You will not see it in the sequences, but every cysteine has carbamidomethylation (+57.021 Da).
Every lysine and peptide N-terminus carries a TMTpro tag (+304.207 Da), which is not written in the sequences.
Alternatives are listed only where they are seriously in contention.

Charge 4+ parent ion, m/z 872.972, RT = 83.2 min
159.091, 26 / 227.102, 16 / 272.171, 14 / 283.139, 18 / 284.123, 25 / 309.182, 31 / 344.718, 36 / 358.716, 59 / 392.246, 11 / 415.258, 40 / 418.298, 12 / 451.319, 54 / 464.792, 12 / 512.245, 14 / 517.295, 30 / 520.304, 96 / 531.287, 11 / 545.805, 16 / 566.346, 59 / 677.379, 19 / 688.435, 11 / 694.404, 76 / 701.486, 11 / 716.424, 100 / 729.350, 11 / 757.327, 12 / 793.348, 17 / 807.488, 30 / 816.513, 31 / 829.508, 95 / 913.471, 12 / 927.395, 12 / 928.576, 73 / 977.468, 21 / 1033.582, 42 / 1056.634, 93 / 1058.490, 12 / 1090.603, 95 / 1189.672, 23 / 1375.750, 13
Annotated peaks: 451.32 [y1 +K], 566.35 [y2 +D], 694.40 [y3 +Q], 807.49 [y4 +I], 1033.58 [y6 +PE], 517.30 [y6++], 1090.60 [y7 +G], 545.81 [y7++], 1189.67 [y8 +V], 1375.75 [y9 +W], 392.25 [b1 +S], 520.30 [b2 +Q], 716.42 [b4 +PV], 829.51 [b5 +L], 928.58 [b6 +V], 1056.63 [b7 +Q], 677.38 [y3-NH3], 688.44 [a4], 227.10 [int PE], 283.14 [int QPG], 284.12 [int GPE], 512.25 [int PGQTGA], 159.09 [Imm-W]
Candidate peptides:
1. SQPVLVQPGQTGAMNSTLWVGPEIQDK (prob. 99%)
Modifications: only the fixed ones; Calculated monoisotopic mass: 3487.8630 Da; Intensity explained: 75%; Neutral mass: 3487.859 Da

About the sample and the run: The digest was prepared with trypsin. The measurements were made on Orbitrap Fusion Lumos.